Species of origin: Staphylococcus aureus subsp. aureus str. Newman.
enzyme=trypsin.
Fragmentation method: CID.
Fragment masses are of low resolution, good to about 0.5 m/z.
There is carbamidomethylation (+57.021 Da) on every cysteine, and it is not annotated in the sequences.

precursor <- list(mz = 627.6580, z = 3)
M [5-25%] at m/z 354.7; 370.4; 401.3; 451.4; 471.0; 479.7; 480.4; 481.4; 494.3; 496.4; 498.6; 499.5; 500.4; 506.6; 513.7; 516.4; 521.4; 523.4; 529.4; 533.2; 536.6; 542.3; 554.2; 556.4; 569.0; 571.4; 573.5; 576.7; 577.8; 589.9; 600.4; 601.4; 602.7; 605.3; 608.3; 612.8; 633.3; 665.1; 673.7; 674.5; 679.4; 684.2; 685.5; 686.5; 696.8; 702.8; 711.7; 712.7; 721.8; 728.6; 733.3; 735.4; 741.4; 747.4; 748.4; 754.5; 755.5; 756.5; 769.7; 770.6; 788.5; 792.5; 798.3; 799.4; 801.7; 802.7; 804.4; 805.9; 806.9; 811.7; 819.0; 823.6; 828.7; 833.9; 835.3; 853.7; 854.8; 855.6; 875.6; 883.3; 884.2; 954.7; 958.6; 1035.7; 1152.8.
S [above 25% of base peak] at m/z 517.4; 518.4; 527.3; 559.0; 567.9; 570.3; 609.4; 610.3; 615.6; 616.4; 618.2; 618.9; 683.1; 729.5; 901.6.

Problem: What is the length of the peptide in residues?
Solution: It has 16 residues.

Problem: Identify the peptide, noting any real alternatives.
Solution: HQEVNTQDTVLVFTNK(+8.01) (near certain)

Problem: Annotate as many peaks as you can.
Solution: b(10)-H2O++ at 567.9; y(6) at 729.5; b(12)++ at 683.1; b(9)++ at 527.3; b(9)-H2O++ at 518.4; y(4) at 517.4; b(13)++ at 756.5; b(10)++ at 576.7; b(11)++ at 633.3; b(14)++ at 806.9; b(5) at 608.3; y(7) at 828.7; b(4) at 494.3; y(3) at 370.4

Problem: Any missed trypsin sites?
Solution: Missed sites: 0.

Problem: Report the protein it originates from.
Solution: DNA topoisomerase 4 subunit A (parC, P0C1U9), residues 540 to 555 (other genes whose proteins hold it: 2).

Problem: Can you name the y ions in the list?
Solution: y3, y4, y6 and y7.

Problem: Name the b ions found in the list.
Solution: b4, b5, b9, b10, b11, b12, b13 and b14.